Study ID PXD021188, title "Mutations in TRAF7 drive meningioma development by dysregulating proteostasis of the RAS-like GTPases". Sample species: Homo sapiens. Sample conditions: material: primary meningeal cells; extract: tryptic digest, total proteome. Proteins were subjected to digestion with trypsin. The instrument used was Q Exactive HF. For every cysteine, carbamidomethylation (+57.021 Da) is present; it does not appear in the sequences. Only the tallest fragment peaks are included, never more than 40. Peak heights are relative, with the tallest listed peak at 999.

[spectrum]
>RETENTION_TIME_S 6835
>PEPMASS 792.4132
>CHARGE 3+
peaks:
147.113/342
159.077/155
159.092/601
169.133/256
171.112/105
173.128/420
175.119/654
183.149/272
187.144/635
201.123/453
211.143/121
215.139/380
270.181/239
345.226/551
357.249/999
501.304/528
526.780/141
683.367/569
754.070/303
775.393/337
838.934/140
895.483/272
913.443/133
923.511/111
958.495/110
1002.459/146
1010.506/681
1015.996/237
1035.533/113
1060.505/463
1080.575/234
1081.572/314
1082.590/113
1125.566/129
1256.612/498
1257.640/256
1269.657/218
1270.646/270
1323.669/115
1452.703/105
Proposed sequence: DAWGRLPVDLAEELGHRDVAR
Confidence: probable
Modifications: none; Error: +1.5 ppm; Intensity explained: 38%; Bond coverage: 9 of 20; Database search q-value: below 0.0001
Ions assigned: y(1) 175.119 | y(3) 345.226 | y(8) 923.511 | y(9) 2+ 526.780 | y(12) 2+ 683.367 | y(15) 2+ 838.934 | y(20) 3+ 754.070 | b(8) 895.483 | b(9) 1010.506 | b(12) 1323.669 | b(13) 1452.703 | b(17) 2+ 958.495 | b(18) 2+ 1015.996 | y(9)-NH3 1035.533 | a(2) 159.077 | imm. W 159.092